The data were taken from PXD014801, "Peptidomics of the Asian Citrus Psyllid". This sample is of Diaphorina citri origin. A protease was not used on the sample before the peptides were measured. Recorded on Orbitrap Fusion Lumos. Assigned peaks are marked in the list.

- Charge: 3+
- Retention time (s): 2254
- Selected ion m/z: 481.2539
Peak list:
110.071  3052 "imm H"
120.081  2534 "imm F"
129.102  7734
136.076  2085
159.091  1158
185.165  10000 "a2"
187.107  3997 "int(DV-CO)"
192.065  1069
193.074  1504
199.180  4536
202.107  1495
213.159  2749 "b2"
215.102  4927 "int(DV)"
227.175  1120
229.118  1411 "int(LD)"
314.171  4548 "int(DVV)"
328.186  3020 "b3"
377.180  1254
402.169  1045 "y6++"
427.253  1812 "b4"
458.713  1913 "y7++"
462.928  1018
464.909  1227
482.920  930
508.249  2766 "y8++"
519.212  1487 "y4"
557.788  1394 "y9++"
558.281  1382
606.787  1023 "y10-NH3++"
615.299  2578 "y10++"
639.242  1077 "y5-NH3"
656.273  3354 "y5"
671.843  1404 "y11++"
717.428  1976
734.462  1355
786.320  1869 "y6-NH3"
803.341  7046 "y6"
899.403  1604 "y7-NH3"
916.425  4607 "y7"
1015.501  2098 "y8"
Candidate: VLDVVIFHRDDN - 99%
Protein: Allergen Cr-PI (LOC103514781, A0A1S4EI64)
Species: Diaphorina citri
Observed mass: 1440.740 Da
Residues whose order the peaks leave open: R9-N12